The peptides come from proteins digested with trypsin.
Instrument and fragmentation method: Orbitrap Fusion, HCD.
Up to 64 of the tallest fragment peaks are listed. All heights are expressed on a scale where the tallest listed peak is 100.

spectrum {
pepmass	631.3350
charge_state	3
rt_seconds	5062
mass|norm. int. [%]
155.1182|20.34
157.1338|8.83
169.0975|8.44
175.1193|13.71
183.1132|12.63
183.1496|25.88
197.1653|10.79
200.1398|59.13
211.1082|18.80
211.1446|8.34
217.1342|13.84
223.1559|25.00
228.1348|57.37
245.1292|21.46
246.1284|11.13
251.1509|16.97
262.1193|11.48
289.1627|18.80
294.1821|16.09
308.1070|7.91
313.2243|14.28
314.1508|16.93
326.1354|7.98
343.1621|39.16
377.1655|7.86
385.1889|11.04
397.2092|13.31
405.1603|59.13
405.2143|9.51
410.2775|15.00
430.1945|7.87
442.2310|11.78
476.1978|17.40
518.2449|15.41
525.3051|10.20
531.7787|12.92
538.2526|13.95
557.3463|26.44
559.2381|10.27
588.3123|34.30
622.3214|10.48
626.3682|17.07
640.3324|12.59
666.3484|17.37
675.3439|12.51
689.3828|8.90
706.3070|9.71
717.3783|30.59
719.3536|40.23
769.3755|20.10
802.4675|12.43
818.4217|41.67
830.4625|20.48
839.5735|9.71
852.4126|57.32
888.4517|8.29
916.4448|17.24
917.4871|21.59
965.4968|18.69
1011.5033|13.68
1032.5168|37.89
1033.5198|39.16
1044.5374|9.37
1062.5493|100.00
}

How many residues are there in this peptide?
16 residues long.

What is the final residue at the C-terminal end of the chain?
Residue: lysine (K).

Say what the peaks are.
294.1821: y2 +FK, 538.2526: y4 +DE, 666.3484: y5 +K, 852.4126: y7 +GE, 965.4968: y8 +I, 1062.5493: y9 +P, 531.7787: y9²⁺, 313.2243: b3 +KIA, 410.2775: b4 +P, 557.3463: b5 +F, 717.3783: b6 +C[+57.0215], 830.4625: b7 +I, 405.2143: y3-H2O, 1044.5374: y9-H2O, 689.3828: a6, 802.4675: a7, 397.2092: int(PIGE), 405.1603: int(PFC[+57.0215]), 430.1945: int(GEKD), 476.1978: int(APFC[+57.0215]), 518.2449: int(PFC[+57.0215]I), 525.3051: int(PIGEK), 640.3324: int(PIGEKD)

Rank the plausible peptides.
- KIAPFC[+57.0215]IPIGEKDEFK 0.90